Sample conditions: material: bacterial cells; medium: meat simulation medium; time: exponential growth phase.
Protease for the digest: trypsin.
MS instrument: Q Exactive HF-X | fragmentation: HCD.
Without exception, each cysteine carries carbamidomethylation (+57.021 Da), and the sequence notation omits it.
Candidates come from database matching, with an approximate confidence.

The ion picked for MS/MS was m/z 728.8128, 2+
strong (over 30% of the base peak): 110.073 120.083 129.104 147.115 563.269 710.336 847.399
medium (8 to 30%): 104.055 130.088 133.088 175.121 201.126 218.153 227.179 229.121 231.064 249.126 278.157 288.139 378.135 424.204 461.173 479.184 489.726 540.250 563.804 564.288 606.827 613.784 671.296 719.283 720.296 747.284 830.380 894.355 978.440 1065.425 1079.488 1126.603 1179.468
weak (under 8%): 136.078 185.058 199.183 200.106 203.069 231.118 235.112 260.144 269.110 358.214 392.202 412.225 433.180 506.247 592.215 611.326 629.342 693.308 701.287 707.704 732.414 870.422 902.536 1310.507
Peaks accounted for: 147.115 -> y1, 278.157 -> y2, 392.202 -> y3, 506.247 -> y4, 563.269 -> y5, 710.336 -> y6, 847.399 -> y7, 424.204 -> y7^2, 978.440 -> y8, 489.726 -> y8^2, 1079.488 -> y9, 540.250 -> y9^2, 613.784 -> y10^2, 671.296 -> y11^2, 231.064 -> b2, 378.135 -> b3, 479.184 -> b4, 747.284 -> b6, 894.355 -> b7, 1065.425 -> b9, 1179.468 -> b10, 1310.507 -> b11, 129.104 -> y1-H2O, 130.088 -> y1-NH3, 260.144 -> y2-H2O, 693.308 -> y6-NH3, 830.380 -> y7-NH3, 461.173 -> b4-H2O, 592.215 -> b5-H2O, 203.069 -> a2, 720.296 -> parent-NH3^2, 249.126 -> internal-FT, 269.110 -> internal-MH, 104.055 -> imm(M), 110.073 -> imm(H), 120.083 -> imm(F)
Proposed sequence: DDFTMHFGNNMK - very high
Modified residues: none; Monoisotopic mass: 1455.5911 Da; Intensity explained: 78%; Bond coverage: 11 of 11; Observed mass: 1455.611 Da; Stretches of unproven order: none